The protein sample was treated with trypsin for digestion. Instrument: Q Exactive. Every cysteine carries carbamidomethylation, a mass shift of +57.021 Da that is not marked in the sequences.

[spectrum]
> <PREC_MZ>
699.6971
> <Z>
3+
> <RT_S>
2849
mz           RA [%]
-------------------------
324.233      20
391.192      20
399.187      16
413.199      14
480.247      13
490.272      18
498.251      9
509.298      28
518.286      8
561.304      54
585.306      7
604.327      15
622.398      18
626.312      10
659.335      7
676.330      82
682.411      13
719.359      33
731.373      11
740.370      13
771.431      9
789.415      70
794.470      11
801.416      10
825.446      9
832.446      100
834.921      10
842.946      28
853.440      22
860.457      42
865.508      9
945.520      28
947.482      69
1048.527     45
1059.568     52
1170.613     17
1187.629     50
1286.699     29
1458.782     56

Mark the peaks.
y7 832.446; y13 1458.782; y9 1059.568; y10 1187.629; y6 719.359; y11 1286.699; y15^2+ 842.946; y8 945.520; y10-NH3 1170.613; internal PEAT 399.187; y5 604.327; b4 413.199; internal PEATVQ 626.312; y10-H2O^2+ 585.306

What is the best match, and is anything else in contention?
#1 [Acetyl]-AADLPEATVQNILDQESLK 0.99

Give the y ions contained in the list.
y5, y6, y7, y8, y9, y10, y11, y13 and y15.

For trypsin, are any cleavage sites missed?
Count: 0.

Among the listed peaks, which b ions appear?
b4.